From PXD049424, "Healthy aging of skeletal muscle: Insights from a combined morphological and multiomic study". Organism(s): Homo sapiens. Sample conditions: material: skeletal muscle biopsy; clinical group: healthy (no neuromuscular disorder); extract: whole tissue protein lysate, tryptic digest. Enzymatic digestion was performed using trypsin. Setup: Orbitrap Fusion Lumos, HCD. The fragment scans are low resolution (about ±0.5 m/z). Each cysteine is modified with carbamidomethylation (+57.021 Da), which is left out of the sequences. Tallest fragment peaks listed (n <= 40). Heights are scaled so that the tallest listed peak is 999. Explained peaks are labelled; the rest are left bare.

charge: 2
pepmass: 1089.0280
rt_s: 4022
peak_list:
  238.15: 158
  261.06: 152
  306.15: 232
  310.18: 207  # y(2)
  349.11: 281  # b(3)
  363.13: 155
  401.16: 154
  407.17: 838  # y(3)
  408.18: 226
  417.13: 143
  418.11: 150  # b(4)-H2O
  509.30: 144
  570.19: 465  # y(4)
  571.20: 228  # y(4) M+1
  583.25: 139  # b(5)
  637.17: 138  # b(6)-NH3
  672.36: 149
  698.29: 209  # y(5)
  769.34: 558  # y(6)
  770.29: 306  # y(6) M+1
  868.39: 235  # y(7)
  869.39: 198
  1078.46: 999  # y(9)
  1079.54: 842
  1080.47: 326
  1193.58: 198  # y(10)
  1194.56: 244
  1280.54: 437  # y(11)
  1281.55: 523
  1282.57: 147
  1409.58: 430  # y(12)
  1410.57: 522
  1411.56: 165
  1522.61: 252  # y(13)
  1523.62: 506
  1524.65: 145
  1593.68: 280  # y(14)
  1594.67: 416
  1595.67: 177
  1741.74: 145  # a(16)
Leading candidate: YGQSFALESDPIVAQYPYK as its M+1 isotope
Conf.: weak, 40%
Also possible: YGQSFALESDPIVAQ(+0.98)YPYK [very weak, 10%]; none of these [weak, 50%]
The 1 Da shift has two readings: isotope or deamidation.